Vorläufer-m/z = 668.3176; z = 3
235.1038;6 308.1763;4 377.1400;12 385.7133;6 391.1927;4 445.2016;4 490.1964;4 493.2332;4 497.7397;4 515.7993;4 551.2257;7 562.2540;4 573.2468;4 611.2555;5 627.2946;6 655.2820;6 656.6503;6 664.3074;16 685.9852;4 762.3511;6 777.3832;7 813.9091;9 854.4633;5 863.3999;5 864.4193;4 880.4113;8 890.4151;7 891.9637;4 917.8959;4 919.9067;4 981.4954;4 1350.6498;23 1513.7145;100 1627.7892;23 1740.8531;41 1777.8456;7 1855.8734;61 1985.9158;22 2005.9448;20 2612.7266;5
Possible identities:
1. FDNLYC[Carbamidomethyl]C[Carbamidomethyl]RESILDGLK (0.90)
PTMs: carbamidomethylation on C6 and carbamidomethylation on C7
Chemical formula: C86H135N23O28S2
Error: +1.1 ppm
Intensity explained: 56%
Bond coverage: 6 of 15
Residues whose order the peaks leave open: R8-K16
Assigned peaks:
235.1038;6[a2] 308.1763;4[unassigned] 377.1400;12[b3] 385.7133;6[unassigned] 391.1927;4[unassigned] 445.2016;4[unassigned] 490.1964;4[unassigned] 493.2332;4[unassigned] 497.7397;4[unassigned] 515.7993;4[y9^2+] 551.2257;7[int. NLYC[Carbamidomethyl]] 562.2540;4[unassigned] 573.2468;4[unassigned] 611.2555;5[unassigned] 627.2946;6[unassigned] 655.2820;6[unassigned] 656.6503;6[unassigned] 664.3074;16[unassigned] 685.9852;4[unassigned] 762.3511;6[unassigned] 777.3832;7[unassigned] 813.9091;9[y13^2+] 854.4633;5[unassigned] 863.3999;5[unassigned] 864.4193;4[unassigned] 880.4113;8[unassigned] 890.4151;7[unassigned] 891.9637;4[unassigned] 917.8959;4[unassigned] 919.9067;4[b15-H2O^2+] 981.4954;4[unassigned] 1350.6498;23[y11] 1513.7145;100[y12] 1627.7892;23[unassigned] 1740.8531;41[y14] 1777.8456;7[unassigned] 1855.8734;61[y15] 1985.9158;22[unassigned] 2005.9448;20[unassigned] 2612.7266;5[unassigned]

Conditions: Sample organism: Mus musculus. Conditions of this sample: material: sperm from caudal epididymis; time: 8 weeks old; multiplexed genotypes: Tmem232 knockout and wild type. Digestion: trypsin. Instrument = timsTOF Pro. The software merged each recognised isotope cluster into one peak at charge 1.